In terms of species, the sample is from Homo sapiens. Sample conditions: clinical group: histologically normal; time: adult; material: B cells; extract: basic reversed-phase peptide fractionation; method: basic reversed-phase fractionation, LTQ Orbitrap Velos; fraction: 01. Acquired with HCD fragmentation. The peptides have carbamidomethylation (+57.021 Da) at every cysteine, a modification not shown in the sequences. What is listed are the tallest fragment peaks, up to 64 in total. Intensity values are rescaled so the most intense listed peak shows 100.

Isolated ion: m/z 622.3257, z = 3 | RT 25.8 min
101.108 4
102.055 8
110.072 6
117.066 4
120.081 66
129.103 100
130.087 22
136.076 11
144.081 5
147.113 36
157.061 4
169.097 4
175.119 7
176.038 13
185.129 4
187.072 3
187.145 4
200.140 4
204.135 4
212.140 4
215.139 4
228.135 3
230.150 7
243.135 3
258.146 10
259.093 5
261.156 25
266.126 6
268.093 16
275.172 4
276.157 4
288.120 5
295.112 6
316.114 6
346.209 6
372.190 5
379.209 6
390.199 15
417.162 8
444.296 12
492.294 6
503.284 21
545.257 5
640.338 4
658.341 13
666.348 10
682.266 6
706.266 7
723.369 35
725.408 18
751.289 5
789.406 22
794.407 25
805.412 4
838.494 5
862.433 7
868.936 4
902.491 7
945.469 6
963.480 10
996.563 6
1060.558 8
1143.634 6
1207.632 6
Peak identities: y1 +K = 147.11, y7 = 789.41, y8 +I = 902.49, y10 +GT = 1060.56, y11 +F = 1207.63, y16^2 = 868.94, b2 +KT = 230.15, b5 +GEE = 545.26, b6 +I = 658.34, b7 +F = 805.41, b8 +G = 862.43, b9 +T = 963.48, y1-H2O = 129.10, y1-NH3 = 130.09, y2-H2O = 200.14, y7-CH4SO = 725.41, y8-CH4SO = 838.49, y10-CH4SO = 996.56, y11-CH4SO = 1143.63, b2-H2O = 212.14, b6-H2O = 640.34, b9-H2O = 945.47, a1 = 101.11, int. TGE = 288.12, int. GEE = 316.11, int. TGEE = 417.16, imm(E) = 102.06, imm(F) = 120.08
Proposed peptide: KTGEEIFGTIGM[Oxidation]RPNAK (99%)
Mods: oxidation on M12; Elemental formula: C80H133N23O26S; Calculated mass: 1863.9513 Da; Precursor error: +2.1 ppm; Bonds covered: 9 of 16; Protein match: Protein arginine N-methyltransferase 1 (PRMT1, Q99873); Organism: Homo sapiens; Order taken from the database: G3-E5, G11-A16